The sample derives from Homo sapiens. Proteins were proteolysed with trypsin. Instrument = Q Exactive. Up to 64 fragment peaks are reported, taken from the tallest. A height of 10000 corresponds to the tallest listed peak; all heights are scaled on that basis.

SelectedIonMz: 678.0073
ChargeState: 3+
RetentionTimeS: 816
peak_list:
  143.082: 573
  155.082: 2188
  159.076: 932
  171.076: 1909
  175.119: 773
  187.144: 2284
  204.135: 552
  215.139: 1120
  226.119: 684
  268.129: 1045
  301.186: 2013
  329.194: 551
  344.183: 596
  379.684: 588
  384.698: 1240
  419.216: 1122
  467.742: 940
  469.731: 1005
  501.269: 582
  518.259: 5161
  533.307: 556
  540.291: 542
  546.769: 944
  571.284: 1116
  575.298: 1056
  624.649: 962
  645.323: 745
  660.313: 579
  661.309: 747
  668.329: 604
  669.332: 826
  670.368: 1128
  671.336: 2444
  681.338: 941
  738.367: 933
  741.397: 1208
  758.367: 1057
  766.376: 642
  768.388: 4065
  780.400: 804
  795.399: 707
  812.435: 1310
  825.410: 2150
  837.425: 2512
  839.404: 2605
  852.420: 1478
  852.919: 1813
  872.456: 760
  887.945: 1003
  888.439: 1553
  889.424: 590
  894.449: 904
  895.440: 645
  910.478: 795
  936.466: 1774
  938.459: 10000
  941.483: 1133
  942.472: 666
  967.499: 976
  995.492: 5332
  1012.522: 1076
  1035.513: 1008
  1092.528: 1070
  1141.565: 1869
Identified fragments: no assignments
Candidates: no confident match
Neutral mass: 2031.000 Da